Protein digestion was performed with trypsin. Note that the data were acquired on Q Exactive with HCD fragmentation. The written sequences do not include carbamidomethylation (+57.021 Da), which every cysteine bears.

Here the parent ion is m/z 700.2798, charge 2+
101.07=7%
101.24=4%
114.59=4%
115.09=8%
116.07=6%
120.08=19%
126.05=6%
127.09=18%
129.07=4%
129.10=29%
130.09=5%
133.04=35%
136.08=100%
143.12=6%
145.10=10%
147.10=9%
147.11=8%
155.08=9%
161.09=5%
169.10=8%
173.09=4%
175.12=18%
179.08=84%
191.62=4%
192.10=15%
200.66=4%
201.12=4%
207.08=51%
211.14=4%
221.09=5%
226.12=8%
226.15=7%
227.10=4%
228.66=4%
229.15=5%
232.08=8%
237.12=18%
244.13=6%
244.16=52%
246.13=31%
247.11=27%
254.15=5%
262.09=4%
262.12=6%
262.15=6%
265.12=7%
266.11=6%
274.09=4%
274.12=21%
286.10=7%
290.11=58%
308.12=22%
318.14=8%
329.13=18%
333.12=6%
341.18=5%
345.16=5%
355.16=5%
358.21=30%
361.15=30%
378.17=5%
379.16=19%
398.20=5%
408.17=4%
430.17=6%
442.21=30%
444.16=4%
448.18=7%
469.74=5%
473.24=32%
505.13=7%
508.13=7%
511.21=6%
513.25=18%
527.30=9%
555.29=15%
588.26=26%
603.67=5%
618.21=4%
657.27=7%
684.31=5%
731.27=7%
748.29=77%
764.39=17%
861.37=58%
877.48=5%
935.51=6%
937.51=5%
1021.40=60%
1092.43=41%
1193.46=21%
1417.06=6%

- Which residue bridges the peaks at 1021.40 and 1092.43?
  The residue matching the gap of 71.03 is alanine (A), residue mass 71.04.

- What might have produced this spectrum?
  #1 [Carbamyl]-YTACLCDDNPK, 90%

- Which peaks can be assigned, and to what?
  * 136.08 = imm. Y
* 179.08 = a1
* 748.29 = y6
* 1021.40 = y8
* 290.11 = b2-H2O
* 861.37 = y7
* 244.16 = y2
* 207.08 = b1
* 1092.43 = y9
* 133.04 = imm. C(cam)
* 473.24 = y4
* 246.13 = internal CL-CO
* 361.15 = b3-H2O
* 358.21 = y3
* 129.10 = y1-H2O
* 588.26 = y5
* 308.12 = b2
* 274.12 = internal CL
* 379.16 = b3
* 145.10 = internal TA-CO
* 155.08 = internal TA-H2O
* 147.11 = y1
* 232.08 = internal AC
* 505.13 = internal CDDN
* 226.15 = y2-H2O
* 511.21 = y8(2+)
* 333.12 = internal TAC
* 341.18 = y3-NH3
* 345.16 = internal ACL
* 130.09 = y1-NH3
* 173.09 = internal TA

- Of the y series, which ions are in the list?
  y1, y2, y3, y4, y5, y6, y7, y8 and y9.